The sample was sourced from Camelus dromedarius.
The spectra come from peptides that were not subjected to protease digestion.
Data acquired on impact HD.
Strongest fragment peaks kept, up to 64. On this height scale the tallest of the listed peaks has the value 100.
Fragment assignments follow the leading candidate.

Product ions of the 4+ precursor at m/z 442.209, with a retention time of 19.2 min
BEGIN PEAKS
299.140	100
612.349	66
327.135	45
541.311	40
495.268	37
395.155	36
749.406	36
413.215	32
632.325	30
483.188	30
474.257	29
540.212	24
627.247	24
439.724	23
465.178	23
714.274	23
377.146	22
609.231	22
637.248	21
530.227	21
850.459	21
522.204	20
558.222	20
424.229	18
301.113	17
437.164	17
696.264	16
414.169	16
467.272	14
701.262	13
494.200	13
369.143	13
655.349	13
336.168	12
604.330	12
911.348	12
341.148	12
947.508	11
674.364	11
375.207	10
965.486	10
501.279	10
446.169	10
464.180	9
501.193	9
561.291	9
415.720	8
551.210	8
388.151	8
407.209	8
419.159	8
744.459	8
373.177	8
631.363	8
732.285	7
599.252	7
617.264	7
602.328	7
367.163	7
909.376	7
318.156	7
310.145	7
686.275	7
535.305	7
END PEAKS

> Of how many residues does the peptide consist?
The peptide is 17 residues long.

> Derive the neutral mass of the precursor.
Neutral mass: 1764.807 Da; formula: (m/z − 1.00728) × 4.

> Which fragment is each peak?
{"y4": 413.215, "y5 +K": 541.311, "y6 +A": 612.349, "y7 +H": 749.406, "y7²⁺": 375.207, "y8 +T": 850.459, "y9 +P": 947.508, "y9²⁺": 474.257, "y11²⁺ +SS": 561.291, "b2 +YY": 327.135, "b3 +S": 414.169, "b5 +SG": 558.222, "b7 +SS": 732.285, "b4-H2O": 483.188, "b5-H2O": 540.212, "b6-H2O": 627.247, "b7-H2O": 714.274, "a2": 299.140, "a5": 530.227, "int. PTH-H2O": 318.156, "int. PTH": 336.168, "int. YSSG": 395.155, "int. HAKS": 424.229}

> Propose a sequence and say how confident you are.
YYSSGSSSPTHAKSAHV
Confidence: high

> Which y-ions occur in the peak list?
y4, y5, y6, y7, y8, y9 and y11.

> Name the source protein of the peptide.
Claudin-11 (Claudin-11, A0A5N4EK57), residues 268 to 284.

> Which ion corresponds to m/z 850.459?
The ion y8 accounts for m/z 850.459: the last 8 residues (THAKSAHV), charge 1+.

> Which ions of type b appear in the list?
b2, b3, b5 and b7.